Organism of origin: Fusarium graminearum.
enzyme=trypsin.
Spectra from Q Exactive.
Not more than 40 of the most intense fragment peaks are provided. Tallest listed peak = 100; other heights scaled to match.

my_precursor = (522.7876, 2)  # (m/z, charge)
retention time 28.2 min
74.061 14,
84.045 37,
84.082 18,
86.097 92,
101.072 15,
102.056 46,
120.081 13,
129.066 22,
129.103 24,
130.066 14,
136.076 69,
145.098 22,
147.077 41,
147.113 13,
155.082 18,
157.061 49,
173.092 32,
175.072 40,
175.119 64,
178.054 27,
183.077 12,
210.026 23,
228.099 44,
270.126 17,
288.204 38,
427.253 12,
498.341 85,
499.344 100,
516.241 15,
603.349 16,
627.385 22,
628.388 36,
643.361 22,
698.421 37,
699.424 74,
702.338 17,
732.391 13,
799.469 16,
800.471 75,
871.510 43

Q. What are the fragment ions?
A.
- 175.119: y1 +R
- 288.204: y2 +I
- 498.341: y4 +PL
- 627.385: y5 +E
- 698.421: y6 +A
- 799.469: y7 +T
- 175.072: b2 +SS
- 157.061: b2-H2O
- 228.099: b3-H2O
- 147.077: a2
- 74.061: immonium T
- 84.045: immonium E-H2O
- 86.097: immonium L/I
- 102.056: immonium E

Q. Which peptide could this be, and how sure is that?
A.
1. SSATAEPLIR (secure, 99%)

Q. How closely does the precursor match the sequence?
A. From the calculated m/z, 522.7878, an error of -0.5 ppm follows.